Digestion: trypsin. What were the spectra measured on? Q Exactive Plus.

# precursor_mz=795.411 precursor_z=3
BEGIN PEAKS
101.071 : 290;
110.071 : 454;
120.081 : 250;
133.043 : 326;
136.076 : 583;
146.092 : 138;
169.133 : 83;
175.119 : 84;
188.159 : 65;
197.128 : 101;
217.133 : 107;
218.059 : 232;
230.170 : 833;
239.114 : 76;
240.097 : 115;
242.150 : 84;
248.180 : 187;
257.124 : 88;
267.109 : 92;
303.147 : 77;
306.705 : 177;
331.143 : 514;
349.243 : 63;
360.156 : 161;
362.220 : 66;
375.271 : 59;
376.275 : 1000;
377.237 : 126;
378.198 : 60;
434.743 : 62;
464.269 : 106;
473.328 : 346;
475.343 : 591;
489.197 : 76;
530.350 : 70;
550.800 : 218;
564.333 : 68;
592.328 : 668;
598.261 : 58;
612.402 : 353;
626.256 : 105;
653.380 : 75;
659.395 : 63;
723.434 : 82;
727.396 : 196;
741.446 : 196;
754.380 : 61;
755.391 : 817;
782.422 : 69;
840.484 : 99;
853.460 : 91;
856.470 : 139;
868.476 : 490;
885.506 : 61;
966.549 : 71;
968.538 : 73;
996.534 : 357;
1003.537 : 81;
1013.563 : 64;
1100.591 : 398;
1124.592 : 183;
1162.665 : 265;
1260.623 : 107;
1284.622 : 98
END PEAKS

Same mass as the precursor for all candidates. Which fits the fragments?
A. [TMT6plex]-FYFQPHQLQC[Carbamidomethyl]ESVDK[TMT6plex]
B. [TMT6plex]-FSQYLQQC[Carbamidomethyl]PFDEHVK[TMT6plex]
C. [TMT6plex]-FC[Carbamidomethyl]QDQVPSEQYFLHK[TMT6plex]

Answer: B
b and y ions with a match: 2 for A, 18 for B and 2 for C.

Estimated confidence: 99%
Peak labels: 101.071 [immonium Q] | 110.071 [immonium H] | 120.081 [immonium F] | 133.043 [immonium C(cam)] | 136.076 [immonium Y] | 230.170 [intact tag] | 239.114 [internal-EH-CO] | 242.150 [internal-LQ] | 257.124 [internal-QQ] | 267.109 [internal-EH] | 306.705 [y3(2+)] | 349.243 [a1] | 360.156 [internal-PFD] | 362.220 [y4-H2O(2+)] | 376.275 [y1] | 377.237 [b1] | 464.269 [b2] | 475.343 [y2] | 489.197 [internal-PFDE] | 550.800 [y7(2+)] | 564.333 [a3] | 592.328 [b3] | 612.402 [y3] | 626.256 [internal-PFDEH] | 723.434 [y4-H2O] | 727.396 [a4] | 741.446 [y4] | 755.391 [b4] | 840.484 [a5] | 856.470 [y5] | 868.476 [b5] | 968.538 [a6] | 996.534 [b6] | 1003.537 [y6] | 1100.591 [y7] | 1124.592 [b7] | 1260.623 [y8] | 1284.622 [b8]